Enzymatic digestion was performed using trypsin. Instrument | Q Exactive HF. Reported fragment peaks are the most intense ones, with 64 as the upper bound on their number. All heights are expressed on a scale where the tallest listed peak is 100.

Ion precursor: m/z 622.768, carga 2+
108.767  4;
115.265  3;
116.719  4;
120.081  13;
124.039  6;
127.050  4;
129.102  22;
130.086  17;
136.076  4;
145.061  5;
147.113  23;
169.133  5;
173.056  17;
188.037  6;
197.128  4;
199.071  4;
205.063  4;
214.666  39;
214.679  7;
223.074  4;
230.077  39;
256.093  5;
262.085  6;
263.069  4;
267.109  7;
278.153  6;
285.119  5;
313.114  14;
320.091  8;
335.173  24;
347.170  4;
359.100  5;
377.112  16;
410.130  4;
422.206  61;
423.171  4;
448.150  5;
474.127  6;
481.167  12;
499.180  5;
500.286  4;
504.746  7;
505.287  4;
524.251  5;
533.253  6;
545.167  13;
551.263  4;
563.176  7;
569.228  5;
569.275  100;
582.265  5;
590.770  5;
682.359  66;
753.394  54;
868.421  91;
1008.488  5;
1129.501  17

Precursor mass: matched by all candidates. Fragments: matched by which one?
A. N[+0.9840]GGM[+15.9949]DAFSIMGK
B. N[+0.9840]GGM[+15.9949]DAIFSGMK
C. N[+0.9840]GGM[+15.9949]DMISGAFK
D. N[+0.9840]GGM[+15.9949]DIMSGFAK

Answer: B
Looking at matched b and y ions, we get 10 for A, 13 for B, 7 for C and 7 for D.

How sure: confident
Peak labels:
120.08: Imm-F
129.10: y(1)-H2O
130.09: y(1)-NH3
145.06: a(2)
147.11: y(1)
173.06: b(2)
205.06: int GM[+15.9949]
230.08: b(3)
262.09: int GGM[+15.9949]
263.07: int M[+15.9949]D
278.15: y(2)
313.11: b(4)-CH4SO
320.09: int GM[+15.9949]D
335.17: y(3)
359.10: b(4)-H2O
377.11: b(4)
422.21: y(4)
423.17: int FSGM
474.13: b(5)-H2O
499.18: b(6)-CH4SO
545.17: b(6)-H2O
551.26: y(5)-H2O
563.18: b(6)
569.28: y(5)
590.77: p-CH4SO^2
682.36: y(6)
753.39: y(7)
868.42: y(8)
1129.50: y(11)